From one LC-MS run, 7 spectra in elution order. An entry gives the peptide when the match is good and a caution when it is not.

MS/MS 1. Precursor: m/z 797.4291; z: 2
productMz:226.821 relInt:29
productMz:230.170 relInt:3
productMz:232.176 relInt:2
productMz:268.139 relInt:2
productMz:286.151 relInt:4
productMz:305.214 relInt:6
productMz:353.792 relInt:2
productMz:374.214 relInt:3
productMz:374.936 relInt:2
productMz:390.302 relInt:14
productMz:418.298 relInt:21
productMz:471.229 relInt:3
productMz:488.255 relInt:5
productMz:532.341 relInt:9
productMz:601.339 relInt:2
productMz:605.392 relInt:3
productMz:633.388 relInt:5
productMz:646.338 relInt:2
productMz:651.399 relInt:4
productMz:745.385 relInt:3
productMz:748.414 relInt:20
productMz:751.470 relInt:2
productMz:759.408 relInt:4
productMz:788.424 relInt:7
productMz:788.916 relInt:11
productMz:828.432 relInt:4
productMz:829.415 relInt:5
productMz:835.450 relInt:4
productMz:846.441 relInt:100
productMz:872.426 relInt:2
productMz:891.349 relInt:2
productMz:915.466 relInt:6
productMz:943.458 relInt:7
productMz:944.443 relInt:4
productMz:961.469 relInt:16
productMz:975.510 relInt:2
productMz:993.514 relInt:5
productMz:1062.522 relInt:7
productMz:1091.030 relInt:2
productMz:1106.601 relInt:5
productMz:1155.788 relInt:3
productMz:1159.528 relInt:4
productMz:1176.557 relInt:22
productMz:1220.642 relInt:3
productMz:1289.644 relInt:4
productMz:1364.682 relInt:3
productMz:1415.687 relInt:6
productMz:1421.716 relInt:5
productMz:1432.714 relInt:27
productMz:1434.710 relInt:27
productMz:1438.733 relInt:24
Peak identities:
mz,ion
374.214,y3 +AQR
488.255,y4 +N
601.339,y5 +L
759.408,y7 +AS
846.441,y8 +S
961.469,y9 +N(+0.98)
1062.522,y10 +T
1176.557,y11 +N
418.298,b1 +(+304.21)-I
532.341,b2 +N
633.388,b3 +T
748.414,b4 +N(+0.98)
835.450,b5 +S
993.514,b7 +AS
1106.601,b8 +L
1220.642,b9 +N
286.151,y2-17
471.229,y4-17
828.432,y8-18
829.415,y8-17
943.458,y9-18
944.443,y9-17
1159.528,y11-17
975.510,b7-18
390.302,a1
605.392,a3
788.424,p-18^2+
788.916,p-17^2+
305.214,cleaved tag
Putative peptide: (+304.21)-INTN(+0.98)SASLNAQR 0.99
Matched intensity: 65%
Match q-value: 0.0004
Taxon: Bdellovibrio bacteriovorus

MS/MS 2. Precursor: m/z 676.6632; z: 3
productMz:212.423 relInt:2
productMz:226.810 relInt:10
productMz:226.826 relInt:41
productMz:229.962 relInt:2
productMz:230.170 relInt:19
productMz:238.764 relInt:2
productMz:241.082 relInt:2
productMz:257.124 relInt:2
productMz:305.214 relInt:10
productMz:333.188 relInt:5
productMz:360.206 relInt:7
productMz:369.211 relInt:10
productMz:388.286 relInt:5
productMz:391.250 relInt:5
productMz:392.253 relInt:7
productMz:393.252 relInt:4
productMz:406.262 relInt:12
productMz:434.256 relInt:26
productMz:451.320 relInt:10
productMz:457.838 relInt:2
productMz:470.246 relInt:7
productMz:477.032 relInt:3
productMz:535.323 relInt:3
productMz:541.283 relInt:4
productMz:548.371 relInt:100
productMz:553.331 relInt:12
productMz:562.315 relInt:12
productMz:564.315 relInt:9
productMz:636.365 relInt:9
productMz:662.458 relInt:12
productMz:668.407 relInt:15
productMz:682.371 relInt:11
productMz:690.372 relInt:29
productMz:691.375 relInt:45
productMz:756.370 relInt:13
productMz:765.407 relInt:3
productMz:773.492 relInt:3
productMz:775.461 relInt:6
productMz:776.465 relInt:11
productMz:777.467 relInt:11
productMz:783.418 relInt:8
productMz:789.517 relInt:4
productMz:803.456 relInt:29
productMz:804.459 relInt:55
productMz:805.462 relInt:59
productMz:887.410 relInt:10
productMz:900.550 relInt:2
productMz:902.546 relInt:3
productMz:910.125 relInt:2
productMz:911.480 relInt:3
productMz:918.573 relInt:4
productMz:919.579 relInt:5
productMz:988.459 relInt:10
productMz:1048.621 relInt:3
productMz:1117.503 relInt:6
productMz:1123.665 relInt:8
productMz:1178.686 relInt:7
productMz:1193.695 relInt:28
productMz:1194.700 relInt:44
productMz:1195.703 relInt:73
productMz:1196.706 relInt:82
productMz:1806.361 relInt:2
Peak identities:
mz,ion
333.188,y3 +SAR
470.246,y4 +H
541.283,y5 +A
756.370,y7 +TN
887.410,y8 +M
988.459,y9 +T
1117.503,y10 +E
406.262,b1 +(+304.21)-T
553.331,b2 +F
682.371,b3 +T(+27.99)
783.418,b4 +T
911.480,b5 +Q
535.323,b2-18
765.407,b4-18
305.214,cleaved tag
Putative peptide: (+304.21)-TFT(+27.99)TQETMTNAHSAR 0.25 / (+304.21)-TFTT(+27.99)QETMTNAHSAR 0.10
The peaks do not settle the modification site.

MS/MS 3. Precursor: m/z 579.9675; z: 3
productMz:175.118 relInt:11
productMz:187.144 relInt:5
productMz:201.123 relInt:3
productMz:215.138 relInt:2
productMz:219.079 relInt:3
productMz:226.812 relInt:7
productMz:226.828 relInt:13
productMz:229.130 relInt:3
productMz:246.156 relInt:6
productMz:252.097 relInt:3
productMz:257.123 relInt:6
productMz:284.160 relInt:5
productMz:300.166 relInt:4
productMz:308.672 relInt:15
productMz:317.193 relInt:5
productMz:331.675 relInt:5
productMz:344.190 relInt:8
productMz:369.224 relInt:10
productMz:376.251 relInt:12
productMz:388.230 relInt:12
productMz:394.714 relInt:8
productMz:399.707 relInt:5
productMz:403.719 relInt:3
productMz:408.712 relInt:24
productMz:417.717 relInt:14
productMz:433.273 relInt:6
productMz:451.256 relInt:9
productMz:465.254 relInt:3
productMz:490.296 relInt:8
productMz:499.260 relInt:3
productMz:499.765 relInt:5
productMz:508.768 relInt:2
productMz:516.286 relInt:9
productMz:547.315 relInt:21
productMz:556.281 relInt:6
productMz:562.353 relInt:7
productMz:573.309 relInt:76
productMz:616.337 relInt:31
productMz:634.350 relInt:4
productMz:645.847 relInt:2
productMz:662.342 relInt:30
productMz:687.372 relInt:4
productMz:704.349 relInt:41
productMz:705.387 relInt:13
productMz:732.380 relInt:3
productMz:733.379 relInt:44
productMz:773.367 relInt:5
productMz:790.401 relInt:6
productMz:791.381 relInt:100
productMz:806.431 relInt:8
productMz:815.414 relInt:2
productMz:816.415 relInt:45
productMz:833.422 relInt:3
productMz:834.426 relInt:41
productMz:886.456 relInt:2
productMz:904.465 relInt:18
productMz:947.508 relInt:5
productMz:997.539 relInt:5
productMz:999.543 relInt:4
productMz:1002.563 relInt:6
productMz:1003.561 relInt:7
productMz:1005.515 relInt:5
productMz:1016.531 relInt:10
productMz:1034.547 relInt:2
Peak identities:
mz,ion
175.118,y1 +R
246.156,y2 +A
317.193,y3 +A
388.230,y4 +A
516.286,y5 +Q
573.309,y6 +G
704.349,y7 +M
791.381,y8 +S
904.465,y9 +L
1005.515,y10 +T
376.251,b1 +(+304.21)-A
433.273,b2 +G
490.296,b3 +G
547.315,b4 +G
662.342,b5 +S(+27.99)
733.379,b6 +A
834.426,b7 +T
947.508,b8 +L
1034.547,b9 +S
229.130,y2-17
300.166,y3-17
499.260,y5-17
556.281,y6-17
773.367,y8-18
886.456,y9-18
816.415,b7-18
1016.531,b9-18
634.350,a5
705.387,a6
806.431,a7
187.144,int(TL-28)
201.123,int(LS)
215.138,int(TL)
219.079,int(SM)
257.123,int(GQA)
Putative peptide: (+304.21)-AGGGS(+27.99)ATLSMGQAAAR 0.70 / (+304.21)-AGGGSAT(+27.99)LSMGQAAAR 0.15
The peaks do not settle the modification site.

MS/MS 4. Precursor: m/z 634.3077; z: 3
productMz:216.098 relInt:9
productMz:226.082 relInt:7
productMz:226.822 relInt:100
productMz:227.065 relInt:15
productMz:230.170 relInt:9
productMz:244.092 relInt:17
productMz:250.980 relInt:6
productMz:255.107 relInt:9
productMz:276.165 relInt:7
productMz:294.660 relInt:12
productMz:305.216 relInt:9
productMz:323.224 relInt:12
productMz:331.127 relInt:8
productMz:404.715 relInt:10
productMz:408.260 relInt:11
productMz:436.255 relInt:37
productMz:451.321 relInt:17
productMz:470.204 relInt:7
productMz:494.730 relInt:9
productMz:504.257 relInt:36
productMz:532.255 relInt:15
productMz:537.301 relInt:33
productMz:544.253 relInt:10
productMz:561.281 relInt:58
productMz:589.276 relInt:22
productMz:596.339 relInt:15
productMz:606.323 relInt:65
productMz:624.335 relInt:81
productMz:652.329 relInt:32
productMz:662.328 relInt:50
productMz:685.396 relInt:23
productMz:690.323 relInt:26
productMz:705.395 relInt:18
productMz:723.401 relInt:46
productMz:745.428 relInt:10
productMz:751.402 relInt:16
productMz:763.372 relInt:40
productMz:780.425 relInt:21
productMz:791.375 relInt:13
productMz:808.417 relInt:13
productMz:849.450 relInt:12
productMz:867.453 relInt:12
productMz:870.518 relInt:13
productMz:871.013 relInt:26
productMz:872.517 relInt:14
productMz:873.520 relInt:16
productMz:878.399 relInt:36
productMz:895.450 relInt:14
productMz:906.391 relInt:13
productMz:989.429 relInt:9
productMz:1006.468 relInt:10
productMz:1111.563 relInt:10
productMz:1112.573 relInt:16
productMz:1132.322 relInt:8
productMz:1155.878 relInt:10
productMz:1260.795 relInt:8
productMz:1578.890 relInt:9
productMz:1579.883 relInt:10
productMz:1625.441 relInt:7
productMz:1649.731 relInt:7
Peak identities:
mz,ion
276.165,y2 +TR
504.257,y4 +PM
561.281,y5 +G
662.328,y6 +T
763.372,y7 +T
878.399,y8 +D
1006.468,y9 +Q
436.255,b1 +(+304.21)-M
537.301,b2 +T
624.335,b3 +S
723.401,b4 +V
780.425,b5 +G
895.450,b6 +S(+27.99)
544.253,y5-17
989.429,y9-17
494.730,y9-18^2+
606.323,b3-18
705.395,b4-18
408.260,a1
596.339,a3
867.453,a6
216.098,int(S(+27.99)Q-28)
226.082,int(S(+27.99)Q-18)
244.092,int(S(+27.99)Q)
305.216,cleaved tag
Putative peptide: (+304.21)-MTSVGS(+27.99)QDTTGPMTR 0.80

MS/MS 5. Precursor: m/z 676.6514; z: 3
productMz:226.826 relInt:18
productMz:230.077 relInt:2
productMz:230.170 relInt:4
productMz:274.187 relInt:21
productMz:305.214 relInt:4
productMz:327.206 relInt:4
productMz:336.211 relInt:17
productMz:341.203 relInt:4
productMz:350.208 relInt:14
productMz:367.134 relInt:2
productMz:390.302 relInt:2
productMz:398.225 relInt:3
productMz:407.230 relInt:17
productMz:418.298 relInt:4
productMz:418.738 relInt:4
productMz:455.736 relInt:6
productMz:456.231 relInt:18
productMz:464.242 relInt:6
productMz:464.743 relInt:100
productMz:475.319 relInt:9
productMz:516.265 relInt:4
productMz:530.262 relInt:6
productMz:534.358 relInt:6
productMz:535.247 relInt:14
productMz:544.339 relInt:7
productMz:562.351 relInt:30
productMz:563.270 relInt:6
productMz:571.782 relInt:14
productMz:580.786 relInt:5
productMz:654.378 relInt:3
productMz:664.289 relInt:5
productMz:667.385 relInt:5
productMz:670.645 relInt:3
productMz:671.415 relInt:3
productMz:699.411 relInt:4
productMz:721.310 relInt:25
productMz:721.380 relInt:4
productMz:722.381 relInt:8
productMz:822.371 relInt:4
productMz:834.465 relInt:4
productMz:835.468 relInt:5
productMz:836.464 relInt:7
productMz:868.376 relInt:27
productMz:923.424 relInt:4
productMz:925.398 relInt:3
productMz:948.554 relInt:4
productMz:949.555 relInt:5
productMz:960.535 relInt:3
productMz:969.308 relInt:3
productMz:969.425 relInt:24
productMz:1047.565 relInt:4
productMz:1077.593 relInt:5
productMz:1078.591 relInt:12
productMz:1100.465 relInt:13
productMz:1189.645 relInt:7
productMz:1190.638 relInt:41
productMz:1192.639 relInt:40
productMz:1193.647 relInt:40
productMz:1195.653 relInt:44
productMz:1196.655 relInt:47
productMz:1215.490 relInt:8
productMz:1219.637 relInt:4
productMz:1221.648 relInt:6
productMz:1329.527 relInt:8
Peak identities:
mz,ion
535.247,y5
664.289,y6 +E
721.310,y7 +G
868.376,y8 +F
969.425,y9 +T
1100.465,y10 +M
1215.490,y11 +D
1329.527,y12 +N
418.298,b1 +(+304.21)-L
475.319,b2 +G
562.351,b3 +S
699.411,b4 +H
350.208,b4^2+
407.230,b5^2+ +N
464.743,b6^2+ +D
530.262,b7^2+ +M
580.786,b8^2+ +T
544.339,b3-18
341.203,b4-18^2+
398.225,b5-18^2+
455.736,b6-18^2+
456.231,b6-17^2+
571.782,b8-18^2+
390.302,a1
534.358,a3
671.415,a4
670.645,p-18^3+
230.077,int(ND)
367.134,int(HND)
305.214,cleaved tag
Putative peptide: (+304.21)-LGSHNDMTFGEGTS(+27.99)SR 0.35 / (+304.21)-LGSHNDMTFGEGTSS(+27.99)R 0.35 / (+304.21)-LGSHNDMTFGEGT(+27.99)SSR 0.20
The peaks do not settle the modification site.

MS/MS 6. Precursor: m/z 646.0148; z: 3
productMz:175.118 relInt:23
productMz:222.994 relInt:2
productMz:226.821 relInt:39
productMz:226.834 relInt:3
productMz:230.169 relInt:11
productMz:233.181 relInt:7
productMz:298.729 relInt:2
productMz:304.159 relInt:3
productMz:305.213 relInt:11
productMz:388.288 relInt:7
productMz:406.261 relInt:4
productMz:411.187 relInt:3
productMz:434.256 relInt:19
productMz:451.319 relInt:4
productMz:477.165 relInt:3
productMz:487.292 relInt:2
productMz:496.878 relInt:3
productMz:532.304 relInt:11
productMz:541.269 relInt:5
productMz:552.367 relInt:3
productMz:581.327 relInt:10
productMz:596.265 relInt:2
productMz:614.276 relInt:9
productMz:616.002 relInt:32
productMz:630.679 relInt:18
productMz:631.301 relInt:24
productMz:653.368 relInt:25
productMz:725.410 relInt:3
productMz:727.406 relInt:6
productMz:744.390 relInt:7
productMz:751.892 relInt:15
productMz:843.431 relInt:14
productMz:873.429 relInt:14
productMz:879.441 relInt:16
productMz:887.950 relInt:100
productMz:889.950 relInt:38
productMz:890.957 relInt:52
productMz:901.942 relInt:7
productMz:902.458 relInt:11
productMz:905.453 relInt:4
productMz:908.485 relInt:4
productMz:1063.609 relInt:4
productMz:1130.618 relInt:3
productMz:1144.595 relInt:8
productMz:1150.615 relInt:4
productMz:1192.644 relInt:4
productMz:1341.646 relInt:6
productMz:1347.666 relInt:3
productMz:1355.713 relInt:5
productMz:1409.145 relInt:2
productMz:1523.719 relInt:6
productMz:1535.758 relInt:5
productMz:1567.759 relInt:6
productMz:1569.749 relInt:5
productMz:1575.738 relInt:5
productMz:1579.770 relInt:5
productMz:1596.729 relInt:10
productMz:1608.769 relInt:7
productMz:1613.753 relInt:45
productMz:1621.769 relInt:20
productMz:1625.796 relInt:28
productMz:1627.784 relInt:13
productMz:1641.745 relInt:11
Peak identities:
mz,ion
175.118,y1 +R
304.159,y2 +E
631.301,y5 +PT(+27.99)T
1063.609,y6 +K(+304.21)
532.304,y6^2+
1192.644,y7 +E
1355.713,y8 +Y
751.892,y9^2+ +F
434.256,b1 +(+304.21)-E
581.327,b2 +F
744.390,b3 +Y
873.429,b4 +E
653.368,b5^2+ +K(+304.21)
614.276,y5-17
406.261,a1
725.410,int(YEK(+304.21))
305.213,cleaved tag
Putative peptide: (+304.21)-EFYEK(+304.21)PT(+27.99)TER 0.45 / (+304.21)-EFYEK(+304.21)PTT(+27.99)ER 0.45
The peaks do not settle the modification site.

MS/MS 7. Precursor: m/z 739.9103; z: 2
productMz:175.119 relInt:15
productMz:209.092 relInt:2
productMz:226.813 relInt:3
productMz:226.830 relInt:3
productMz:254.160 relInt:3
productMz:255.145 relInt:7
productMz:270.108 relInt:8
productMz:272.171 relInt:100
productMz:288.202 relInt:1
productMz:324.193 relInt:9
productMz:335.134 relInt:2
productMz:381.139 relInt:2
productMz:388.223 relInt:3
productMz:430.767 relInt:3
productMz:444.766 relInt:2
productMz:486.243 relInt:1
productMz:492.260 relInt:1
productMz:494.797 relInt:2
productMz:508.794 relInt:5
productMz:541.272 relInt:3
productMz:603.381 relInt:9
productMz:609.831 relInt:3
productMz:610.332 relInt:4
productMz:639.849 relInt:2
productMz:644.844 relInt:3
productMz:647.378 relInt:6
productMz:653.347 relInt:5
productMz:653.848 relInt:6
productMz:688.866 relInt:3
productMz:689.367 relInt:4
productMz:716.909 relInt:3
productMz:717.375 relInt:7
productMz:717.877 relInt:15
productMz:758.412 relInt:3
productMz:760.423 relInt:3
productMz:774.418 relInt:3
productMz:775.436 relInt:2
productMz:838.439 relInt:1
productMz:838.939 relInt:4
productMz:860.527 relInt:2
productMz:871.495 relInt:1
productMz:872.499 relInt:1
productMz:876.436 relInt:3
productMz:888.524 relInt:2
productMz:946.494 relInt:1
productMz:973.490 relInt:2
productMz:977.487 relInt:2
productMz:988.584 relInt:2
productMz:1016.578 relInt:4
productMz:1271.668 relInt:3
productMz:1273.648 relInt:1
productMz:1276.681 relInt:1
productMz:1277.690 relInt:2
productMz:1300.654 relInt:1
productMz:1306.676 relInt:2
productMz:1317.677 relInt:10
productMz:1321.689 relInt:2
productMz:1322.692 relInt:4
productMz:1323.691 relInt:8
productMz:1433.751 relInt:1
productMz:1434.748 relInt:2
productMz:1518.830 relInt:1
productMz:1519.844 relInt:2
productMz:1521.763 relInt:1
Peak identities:
mz,ion
175.119,y1 +R
288.202,y2 +I
603.381,y5 +TLT
946.494,y8 +NND
876.436,b5
977.487,b6 +T
Putative peptide: (+304.21)-T(+27.99)VNNDTLTIR 0.40

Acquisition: Protein digestion was performed with trypsin. The data come from Orbitrap Fusion Lumos.